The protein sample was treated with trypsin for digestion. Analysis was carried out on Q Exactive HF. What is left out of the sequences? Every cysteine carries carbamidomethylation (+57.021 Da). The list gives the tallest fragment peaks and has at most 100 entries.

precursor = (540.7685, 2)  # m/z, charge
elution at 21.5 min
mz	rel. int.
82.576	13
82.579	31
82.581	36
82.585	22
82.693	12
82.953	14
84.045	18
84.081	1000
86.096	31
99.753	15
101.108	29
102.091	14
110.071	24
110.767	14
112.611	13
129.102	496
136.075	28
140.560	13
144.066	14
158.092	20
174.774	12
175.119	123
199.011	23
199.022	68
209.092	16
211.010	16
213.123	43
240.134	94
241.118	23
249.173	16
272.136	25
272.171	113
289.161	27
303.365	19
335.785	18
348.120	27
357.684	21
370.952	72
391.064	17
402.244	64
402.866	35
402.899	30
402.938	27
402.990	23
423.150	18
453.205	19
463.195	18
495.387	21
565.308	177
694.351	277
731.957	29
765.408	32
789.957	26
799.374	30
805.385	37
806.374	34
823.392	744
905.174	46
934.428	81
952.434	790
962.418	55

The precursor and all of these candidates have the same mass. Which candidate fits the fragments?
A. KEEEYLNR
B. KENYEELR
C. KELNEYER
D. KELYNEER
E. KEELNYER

A, peptide KEEEYLNR. Totals of matched b and y ions: 7 for A, 3 for B, 3 for C, 3 for D and 4 for E.

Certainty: confident
Annotated peaks: 84.045: imm(E-H2O) | 84.081: imm(K-NH3) | 86.096: imm(L/I) | 101.108: a1 | 136.075: imm(Y) | 158.092: y1-NH3 | 175.119: y1 | 240.134: b2-H2O | 241.118: b2-NH3 | 272.136: y2-NH3 | 289.161: y2 | 402.244: y3 | 565.308: y4 | 694.351: y5 | 805.385: y6-H2O | 823.392: y6 | 934.428: y7-H2O | 952.434: y7